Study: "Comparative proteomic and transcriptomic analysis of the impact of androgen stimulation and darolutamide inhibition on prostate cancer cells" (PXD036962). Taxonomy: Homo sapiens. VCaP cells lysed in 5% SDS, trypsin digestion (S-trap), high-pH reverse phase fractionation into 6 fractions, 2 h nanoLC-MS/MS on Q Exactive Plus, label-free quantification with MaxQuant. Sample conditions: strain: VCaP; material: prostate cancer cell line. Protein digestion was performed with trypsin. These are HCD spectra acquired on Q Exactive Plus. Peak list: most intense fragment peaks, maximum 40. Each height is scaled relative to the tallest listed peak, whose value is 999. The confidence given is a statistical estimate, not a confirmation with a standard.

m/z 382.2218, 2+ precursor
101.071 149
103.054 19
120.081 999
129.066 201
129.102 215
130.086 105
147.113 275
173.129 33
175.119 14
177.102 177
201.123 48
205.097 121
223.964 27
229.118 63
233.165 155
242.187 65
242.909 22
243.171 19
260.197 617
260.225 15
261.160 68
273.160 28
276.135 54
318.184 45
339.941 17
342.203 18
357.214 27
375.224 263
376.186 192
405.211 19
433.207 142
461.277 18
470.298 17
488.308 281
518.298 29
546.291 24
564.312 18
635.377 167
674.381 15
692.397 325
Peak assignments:
  120.081 imm(F)
  260.197 y2
  692.397 y6
  488.308 y4
  147.113 y1
  375.224 y3
  129.102 y1-H2O
  129.066 b2
  376.186 internal-FLD
  177.102 internal-GF-CO
  635.377 y5
  233.165 internal-FL-CO
  101.071 a2
  433.207 internal-GFLD
  205.097 internal-GF
  130.086 y1-NH3
  261.160 internal-FL
  242.187 y2-H2O
  229.118 internal-LD
  276.135 b3
  201.123 internal-LD-CO
  318.184 internal-GFL
  357.214 y3-H2O
  243.171 y2-NH3
  342.203 internal-LDL
  470.298 y4-H2O
  674.381 y6-H2O
Potential peptides:
* AGFLDLK, firm, 99%
Calculated mass: 762.4276 Da
Bond coverage: 6 of 6
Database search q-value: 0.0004
From protein: Talin-1 (TLN1, Q9Y490)
Organism: Homo sapiens